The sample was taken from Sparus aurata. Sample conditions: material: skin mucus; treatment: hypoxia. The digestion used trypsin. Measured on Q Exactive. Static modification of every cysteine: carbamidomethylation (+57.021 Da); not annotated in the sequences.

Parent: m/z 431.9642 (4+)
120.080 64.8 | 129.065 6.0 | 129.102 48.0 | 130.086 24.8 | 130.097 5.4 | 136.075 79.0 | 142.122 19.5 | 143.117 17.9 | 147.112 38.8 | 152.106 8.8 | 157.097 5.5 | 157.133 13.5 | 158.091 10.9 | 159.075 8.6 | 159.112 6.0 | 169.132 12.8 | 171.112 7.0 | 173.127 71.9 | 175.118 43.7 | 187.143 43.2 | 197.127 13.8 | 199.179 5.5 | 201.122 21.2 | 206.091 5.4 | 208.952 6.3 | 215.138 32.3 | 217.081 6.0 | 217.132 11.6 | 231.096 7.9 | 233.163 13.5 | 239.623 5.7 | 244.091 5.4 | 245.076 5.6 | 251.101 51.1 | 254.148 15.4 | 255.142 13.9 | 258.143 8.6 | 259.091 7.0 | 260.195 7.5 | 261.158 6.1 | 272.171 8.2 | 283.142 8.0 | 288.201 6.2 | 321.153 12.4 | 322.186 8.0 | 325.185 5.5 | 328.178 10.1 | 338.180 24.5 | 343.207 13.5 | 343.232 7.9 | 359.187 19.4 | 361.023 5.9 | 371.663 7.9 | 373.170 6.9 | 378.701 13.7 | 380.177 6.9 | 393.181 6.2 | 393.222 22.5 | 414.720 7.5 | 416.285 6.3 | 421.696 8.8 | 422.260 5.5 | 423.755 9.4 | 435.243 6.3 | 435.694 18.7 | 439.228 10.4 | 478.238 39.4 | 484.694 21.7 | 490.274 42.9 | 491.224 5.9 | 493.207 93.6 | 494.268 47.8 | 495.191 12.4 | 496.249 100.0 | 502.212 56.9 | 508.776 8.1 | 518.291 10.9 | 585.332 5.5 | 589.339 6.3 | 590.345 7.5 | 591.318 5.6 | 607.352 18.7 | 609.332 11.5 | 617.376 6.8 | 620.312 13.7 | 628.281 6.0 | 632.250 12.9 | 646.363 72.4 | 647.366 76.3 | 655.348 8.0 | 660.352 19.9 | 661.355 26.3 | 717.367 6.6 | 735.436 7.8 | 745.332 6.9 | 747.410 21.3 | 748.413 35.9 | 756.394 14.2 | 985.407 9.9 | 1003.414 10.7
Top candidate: EEIHHNQDLIGTYR
Confidence in the match: 0.99
Other contenders: none
Modified residues: none | Calculated mass: 1723.8278 Da | Mass error: -0.1 ppm | Bond coverage: 7 of 13 | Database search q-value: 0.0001 | Neutral mass: 1723.828 Da
Peak labels: 175.118 -> y1 | 338.180 -> y2 | 439.228 -> y3 | 496.249 -> y4 | 609.332 -> y5 | 259.091 -> b2 | 1003.414 -> b8 | 502.212 -> b8²⁺ | 158.091 -> y1-NH3 | 321.153 -> y2-NH3 | 478.238 -> y4-H2O | 239.623 -> y4-H2O²⁺ | 591.318 -> y5-H2O | 491.224 -> b4-H2O | 628.281 -> b5-H2O | 371.663 -> b6-H2O²⁺ | 435.694 -> b7-H2O²⁺ | 985.407 -> b8-H2O | 493.207 -> b8-H2O²⁺ | 231.096 -> a2 | 495.191 -> int. HNQD | 136.075 -> imm(Y)